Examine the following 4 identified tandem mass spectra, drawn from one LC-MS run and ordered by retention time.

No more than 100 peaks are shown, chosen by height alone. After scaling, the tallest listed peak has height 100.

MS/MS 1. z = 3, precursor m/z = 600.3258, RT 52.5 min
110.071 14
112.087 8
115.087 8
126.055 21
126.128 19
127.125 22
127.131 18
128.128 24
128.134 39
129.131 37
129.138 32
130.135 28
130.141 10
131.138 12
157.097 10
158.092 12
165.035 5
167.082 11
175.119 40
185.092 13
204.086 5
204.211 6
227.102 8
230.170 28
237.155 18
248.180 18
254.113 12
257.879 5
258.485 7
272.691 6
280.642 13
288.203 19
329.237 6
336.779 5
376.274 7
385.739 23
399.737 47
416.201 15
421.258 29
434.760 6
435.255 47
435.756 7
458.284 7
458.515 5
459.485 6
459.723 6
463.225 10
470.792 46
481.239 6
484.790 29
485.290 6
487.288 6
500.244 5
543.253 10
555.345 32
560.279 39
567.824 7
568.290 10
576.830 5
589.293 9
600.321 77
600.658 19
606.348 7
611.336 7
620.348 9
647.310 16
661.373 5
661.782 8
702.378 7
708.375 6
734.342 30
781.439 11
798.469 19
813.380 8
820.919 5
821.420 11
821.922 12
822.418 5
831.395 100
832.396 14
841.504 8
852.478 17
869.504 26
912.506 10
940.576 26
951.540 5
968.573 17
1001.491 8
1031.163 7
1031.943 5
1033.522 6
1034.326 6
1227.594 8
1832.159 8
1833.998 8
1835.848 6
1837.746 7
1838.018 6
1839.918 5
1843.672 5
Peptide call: [+229.1629]-SRVPEAVPSSPGSGSR (almost certain)
Fragment matches:
112.087 → imm. R-NH3
126.128 → reporter
127.125 → reporter
127.131 → reporter
128.128 → reporter
128.134 → reporter
129.131 → reporter
129.138 → reporter
130.135 → reporter
130.141 → reporter
131.138 → reporter
157.097 → internal-PS-CO
158.092 → y1-NH3
167.082 → internal-PS-H2O
175.119 → y1
185.092 → internal-PS
227.102 → internal-PE
230.170 → intact tag
237.155 → b2 2+
280.642 → y6 2+
399.737 → b5 2+
416.201 → y9 2+
435.255 → b6 2+
435.756 → b6 2+ iso1
463.225 → y5
484.790 → b7 2+
485.290 → b7 2+ iso1
543.253 → y6-NH3
555.345 → b3-NH3
560.279 → y6
567.824 → b9-H2O 2+
576.830 → b9 2+
600.321 → parent 3+
600.658 → parent 3+ iso1
620.348 → b10 2+
647.310 → y7
734.342 → y8
781.439 → b5-NH3
798.469 → b5
813.380 → y9-H2O
831.395 → y9
832.396 → y9 iso1
841.504 → a6
852.478 → b6-NH3
869.504 → b6
940.576 → a7
951.540 → b7-NH3
968.573 → b7
1001.491 → y11
1227.594 → y13

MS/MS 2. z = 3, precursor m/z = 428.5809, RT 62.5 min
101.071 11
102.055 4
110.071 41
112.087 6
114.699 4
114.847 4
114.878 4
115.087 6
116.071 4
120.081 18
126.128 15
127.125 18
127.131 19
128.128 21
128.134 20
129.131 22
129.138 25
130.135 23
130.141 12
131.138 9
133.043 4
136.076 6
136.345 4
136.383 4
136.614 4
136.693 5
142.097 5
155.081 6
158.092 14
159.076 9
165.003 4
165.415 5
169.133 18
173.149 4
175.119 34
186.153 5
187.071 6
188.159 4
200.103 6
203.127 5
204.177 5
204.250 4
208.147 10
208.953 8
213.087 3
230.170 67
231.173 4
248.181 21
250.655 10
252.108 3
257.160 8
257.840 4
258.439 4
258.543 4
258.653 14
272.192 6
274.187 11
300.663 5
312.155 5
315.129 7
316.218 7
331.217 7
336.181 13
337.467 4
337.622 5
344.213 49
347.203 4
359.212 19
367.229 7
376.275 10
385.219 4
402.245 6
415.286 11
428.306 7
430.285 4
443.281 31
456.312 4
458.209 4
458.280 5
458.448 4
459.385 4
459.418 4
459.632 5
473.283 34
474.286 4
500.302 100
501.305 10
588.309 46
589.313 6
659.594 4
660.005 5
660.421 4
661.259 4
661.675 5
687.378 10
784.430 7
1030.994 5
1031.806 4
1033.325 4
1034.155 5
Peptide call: [+229.1629]-NVGPVDAQVR (almost certain)
Fragment matches:
101.071 → imm. Q
112.087 → imm. R-NH3
126.128 → reporter
127.125 → reporter
127.131 → reporter
128.128 → reporter
128.134 → reporter
129.131 → reporter
129.138 → reporter
130.135 → reporter
130.141 → reporter
131.138 → reporter
158.092 → y1-NH3
175.119 → y1
230.170 → intact tag
231.173 → intact tag iso1
257.160 → y2-NH3
274.187 → y2
312.155 → internal-PVD
315.129 → internal-DAQ
316.218 → a1
344.213 → b1
385.219 → y3-NH3
402.245 → y3
415.286 → a2
443.281 → b2
473.283 → y4
474.286 → y4 iso1
500.302 → b3
501.305 → b3 iso1
588.309 → y5
589.313 → y5 iso1
687.378 → y6
784.430 → y7

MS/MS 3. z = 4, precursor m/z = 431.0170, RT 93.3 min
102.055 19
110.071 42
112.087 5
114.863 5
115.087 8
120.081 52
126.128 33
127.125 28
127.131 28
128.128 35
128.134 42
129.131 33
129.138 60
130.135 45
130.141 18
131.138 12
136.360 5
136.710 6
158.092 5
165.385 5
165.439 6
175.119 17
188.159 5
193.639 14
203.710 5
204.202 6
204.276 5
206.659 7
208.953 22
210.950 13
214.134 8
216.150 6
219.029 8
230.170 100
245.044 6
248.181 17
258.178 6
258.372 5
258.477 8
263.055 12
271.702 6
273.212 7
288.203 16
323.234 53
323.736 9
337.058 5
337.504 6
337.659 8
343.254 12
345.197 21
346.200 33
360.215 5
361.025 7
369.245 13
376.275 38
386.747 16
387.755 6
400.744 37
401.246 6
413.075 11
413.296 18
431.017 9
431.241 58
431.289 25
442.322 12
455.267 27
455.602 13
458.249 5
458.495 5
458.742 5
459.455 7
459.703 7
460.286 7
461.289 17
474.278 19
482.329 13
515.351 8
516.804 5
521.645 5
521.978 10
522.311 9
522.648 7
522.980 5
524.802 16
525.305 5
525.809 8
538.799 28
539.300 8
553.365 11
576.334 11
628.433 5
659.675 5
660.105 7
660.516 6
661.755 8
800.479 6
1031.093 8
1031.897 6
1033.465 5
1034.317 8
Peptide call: [+229.1629]-RLATEFELRK[+229.1629] (almost certain)
Fragment matches:
102.055 → imm. E
112.087 → imm. R-NH3
120.081 → imm. F
126.128 → reporter
127.125 → reporter
127.131 → reporter
128.128 → reporter
128.134 → reporter
129.131 → reporter
129.138 → reporter
130.135 → reporter
130.141 → reporter
131.138 → reporter
193.639 → b1 2+
230.170 → intact tag
258.178 → y2-NH3 2+
323.234 → y3 2+
323.736 → y3 2+ iso1
376.275 → y1
387.755 → y4 2+
400.744 → b5 2+
401.246 → b5 2+ iso1
431.017 → parent 4+
461.289 → y5 2+
474.278 → b6 2+
482.329 → b2-NH3
515.351 → y2-NH3
516.804 → y6-H2O 2+
538.799 → b7 2+
539.300 → b7 2+ iso1
553.365 → b3-NH3
576.334 → y7 2+
628.433 → y3-NH3
800.479 → b5

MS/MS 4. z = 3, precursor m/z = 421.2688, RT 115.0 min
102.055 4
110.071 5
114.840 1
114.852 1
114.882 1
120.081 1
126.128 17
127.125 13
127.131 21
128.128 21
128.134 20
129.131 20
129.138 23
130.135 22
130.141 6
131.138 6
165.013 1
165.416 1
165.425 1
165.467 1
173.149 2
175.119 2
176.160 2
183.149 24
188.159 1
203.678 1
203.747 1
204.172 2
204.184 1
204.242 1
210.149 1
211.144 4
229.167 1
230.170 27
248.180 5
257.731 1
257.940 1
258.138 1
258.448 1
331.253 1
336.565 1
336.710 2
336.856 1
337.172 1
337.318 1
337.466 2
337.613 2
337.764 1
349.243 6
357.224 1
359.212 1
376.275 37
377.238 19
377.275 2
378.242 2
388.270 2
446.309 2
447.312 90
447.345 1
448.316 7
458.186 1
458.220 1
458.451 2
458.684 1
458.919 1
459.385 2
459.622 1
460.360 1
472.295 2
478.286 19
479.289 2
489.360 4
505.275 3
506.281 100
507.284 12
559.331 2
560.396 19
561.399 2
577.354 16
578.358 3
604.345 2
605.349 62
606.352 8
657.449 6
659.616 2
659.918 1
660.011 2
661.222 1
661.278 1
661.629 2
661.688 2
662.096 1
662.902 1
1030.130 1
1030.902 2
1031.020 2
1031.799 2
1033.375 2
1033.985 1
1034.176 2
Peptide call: [+229.1629]-FEVPIAK[+229.1629] (almost certain)
Fragment matches:
102.055 → imm. E
120.081 → imm. F
126.128 → reporter
127.125 → reporter
127.131 → reporter
128.128 → reporter
128.134 → reporter
129.131 → reporter
129.138 → reporter
130.135 → reporter
130.141 → reporter
131.138 → reporter
183.149 → internal-PI-CO
211.144 → internal-PI
230.170 → intact tag
349.243 → a1
376.275 → y1
377.238 → b1
378.242 → b1 iso1
447.312 → y2
448.316 → y2 iso1
478.286 → a2
479.289 → a2 iso1
506.281 → b2
507.284 → b2 iso1
560.396 → y3
561.399 → y3 iso1
577.354 → a3
578.358 → a3 iso1
605.349 → b3
606.352 → b3 iso1
657.449 → y4

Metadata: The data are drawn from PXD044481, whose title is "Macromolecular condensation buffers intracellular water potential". The biological material was derived from Mus musculus. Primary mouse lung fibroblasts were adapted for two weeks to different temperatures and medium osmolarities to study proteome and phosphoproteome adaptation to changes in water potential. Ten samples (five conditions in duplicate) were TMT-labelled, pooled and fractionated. Sample conditions: material: primary lung fibroblasts; tmt channels: control, hypoosmotic, hyperosmotic, low temperature, high temperature (duplicates) mixed in one run. Proteolytic enzyme: trypsin. Peptides were fragmented with HCD and the spectra were recorded on Q Exactive.